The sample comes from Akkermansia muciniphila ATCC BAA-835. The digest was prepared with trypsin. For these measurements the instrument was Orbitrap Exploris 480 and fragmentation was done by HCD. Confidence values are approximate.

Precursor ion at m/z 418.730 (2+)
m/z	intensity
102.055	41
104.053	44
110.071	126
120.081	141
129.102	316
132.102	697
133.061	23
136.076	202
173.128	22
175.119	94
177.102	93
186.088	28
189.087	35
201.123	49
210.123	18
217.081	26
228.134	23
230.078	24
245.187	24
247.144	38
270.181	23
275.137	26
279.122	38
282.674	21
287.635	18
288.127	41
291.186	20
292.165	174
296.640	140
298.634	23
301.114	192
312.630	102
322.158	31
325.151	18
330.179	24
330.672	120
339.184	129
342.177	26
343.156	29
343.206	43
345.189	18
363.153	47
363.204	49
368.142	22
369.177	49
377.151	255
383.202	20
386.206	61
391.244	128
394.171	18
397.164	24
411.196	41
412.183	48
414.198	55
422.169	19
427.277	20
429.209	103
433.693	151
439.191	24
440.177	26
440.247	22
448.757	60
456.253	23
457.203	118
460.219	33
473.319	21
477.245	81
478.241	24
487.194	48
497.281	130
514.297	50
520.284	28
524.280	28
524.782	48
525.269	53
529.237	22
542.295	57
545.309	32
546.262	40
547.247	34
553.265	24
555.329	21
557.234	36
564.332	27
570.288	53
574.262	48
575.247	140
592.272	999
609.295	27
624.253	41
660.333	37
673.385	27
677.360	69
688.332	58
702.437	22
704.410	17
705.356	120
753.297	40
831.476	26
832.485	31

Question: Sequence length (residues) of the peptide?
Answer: 7 amino acid residues.

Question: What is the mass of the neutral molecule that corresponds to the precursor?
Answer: 835.445 Da, from (m/z − 1.00728) × 2.

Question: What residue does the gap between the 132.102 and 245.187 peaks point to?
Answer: The difference is 113.085, which corresponds to leucine or isoleucine (L/I), residue mass 113.084.

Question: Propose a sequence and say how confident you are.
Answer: YKANDIL
Match probability: 99%

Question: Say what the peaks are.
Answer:
y1 132.10
y2 245.19
y6 673.39
b2 292.17
b3 363.20
b4 477.25
b5 592.27
b5 2+ 296.64
b6 705.36
b2-NH3 275.14
b3-H2O 345.19
b4-NH3 460.22
b5-H2O 574.26
b5-NH3 575.25
b5-H2O 2+ 287.64
b5-NH3 2+ 288.13
b6-NH3 688.33
a6 677.36
internal-AN 186.09
internal-ND 230.08
internal-AND 301.11
internal-ANDI 414.20
internal-KAND 429.21
immonium Y 136.08

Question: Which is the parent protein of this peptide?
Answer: Queuine tRNA-ribosyltransferase (tgt, B2UMR2), residues 371 to 377.

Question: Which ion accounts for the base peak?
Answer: The signal at m/z 592.272 corresponds to b5, namely the first 5 residues (YKAND), charge 1+.

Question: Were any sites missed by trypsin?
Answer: 1 altogether: after K2.